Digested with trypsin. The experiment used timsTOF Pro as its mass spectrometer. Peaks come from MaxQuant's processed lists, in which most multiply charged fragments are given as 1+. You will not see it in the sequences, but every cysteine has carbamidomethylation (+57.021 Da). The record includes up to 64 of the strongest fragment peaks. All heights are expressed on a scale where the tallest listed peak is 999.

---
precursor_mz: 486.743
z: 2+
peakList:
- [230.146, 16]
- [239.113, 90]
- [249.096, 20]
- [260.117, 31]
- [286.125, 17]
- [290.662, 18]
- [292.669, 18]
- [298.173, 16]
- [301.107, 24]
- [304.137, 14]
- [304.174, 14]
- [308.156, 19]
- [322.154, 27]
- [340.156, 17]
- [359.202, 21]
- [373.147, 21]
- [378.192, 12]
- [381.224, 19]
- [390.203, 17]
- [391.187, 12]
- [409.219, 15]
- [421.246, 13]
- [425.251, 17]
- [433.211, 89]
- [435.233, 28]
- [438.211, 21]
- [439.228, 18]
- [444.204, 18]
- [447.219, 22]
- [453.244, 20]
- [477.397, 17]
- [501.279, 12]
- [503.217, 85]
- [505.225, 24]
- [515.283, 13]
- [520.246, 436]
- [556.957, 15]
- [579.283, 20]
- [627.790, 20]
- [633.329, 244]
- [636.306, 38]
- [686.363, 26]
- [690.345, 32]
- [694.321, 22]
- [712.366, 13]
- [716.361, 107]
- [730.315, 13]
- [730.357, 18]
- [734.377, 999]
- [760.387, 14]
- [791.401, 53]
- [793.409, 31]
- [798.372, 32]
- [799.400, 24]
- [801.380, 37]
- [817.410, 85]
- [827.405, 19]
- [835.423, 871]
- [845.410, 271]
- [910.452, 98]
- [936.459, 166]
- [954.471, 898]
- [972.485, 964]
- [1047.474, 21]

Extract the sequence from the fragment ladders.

The precursor is at m/z 486.743, its charge is 2+, and its neutral mass is 971.471 Da.

Here is the y series, read from the C-terminus and starting from water plus a proton (19.018):
y? 433.211: +414.193 = an unassigned stretch
y? 520.246: +87.035 = S
y? 633.329: +113.083 = L/I
y? 734.377: +101.048 = T
y? 835.423: +101.046 = T
Remainder from the last y ion to MH+: 137.06 = H

b ions: N-terminus first, starting mass one proton (1.007):
b2 239.113: +238.106 = a mass that would fit H + T
b3 340.156: +101.043 = T
b4 453.244: +113.088 = L/I
b? 798.372: +345.128 = an unassigned stretch
Spacing between the final b ion and MH+ minus water: 156.10 = R

From b 798.372, y 433.211 and the neutral mass: 258.10 = perhaps E + E

Combined: HTTLS{258.10}R. These steps give only the mass of each gap. L is written for L/I.

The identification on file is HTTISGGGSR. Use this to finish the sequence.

Gap 258.10 -> GGGS (258.096)
Total: 971.478 Da calculated, 971.471 Da from the precursor.

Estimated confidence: 99%
Peak assignments:
mz,ion
433.211,y5
520.246,y6
633.329,y7
734.377,y8
835.423,y9
239.113,b2
340.156,b3
453.244,b4
798.372,b9
503.217,y6-17
716.361,y8-18
817.410,y9-18
435.233,b4-18
579.283,b6-18
636.306,b7-18
425.251,a4
972.485,p